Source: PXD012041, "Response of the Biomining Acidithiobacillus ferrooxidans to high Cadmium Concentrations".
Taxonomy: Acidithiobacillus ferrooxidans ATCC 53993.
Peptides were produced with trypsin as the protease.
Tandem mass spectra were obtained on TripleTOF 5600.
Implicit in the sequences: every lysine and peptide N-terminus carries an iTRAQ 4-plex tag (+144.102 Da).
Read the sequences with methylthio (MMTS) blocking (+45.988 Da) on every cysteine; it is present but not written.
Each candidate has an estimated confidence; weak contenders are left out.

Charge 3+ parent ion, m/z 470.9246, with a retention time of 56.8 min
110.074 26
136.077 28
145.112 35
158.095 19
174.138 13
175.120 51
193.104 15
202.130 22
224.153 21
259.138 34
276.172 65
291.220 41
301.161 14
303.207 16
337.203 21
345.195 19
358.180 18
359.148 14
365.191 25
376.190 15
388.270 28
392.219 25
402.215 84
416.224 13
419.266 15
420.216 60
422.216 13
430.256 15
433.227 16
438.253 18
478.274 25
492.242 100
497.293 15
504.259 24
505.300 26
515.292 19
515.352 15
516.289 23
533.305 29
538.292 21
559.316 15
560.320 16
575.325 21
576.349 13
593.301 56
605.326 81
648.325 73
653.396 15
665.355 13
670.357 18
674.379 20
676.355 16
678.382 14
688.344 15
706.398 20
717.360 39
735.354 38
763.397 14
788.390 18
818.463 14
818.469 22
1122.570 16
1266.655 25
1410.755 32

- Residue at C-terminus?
  R = arginine.

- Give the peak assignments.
  175.120: y1 +R, 576.349: y3 +EK, 818.469: y5 +LE, 605.326: y8++ +YLD, 202.130: b1 +G, 365.191: b2 +Y, 478.274: b3 +L, 593.301: b4 +D, 706.398: b5 +L, 158.095: y1-NH3, 515.292: y7-NH3++, 174.138: a1, 337.203: a2, 136.077: Y immonium

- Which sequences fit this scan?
  GYLDLEEKR
Estimated probability: 99%

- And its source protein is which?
  Peptide chain release factor 2 (prfB, B7J4M2), residues 23 to 31.

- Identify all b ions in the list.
  b1, b2, b3, b4 and b5.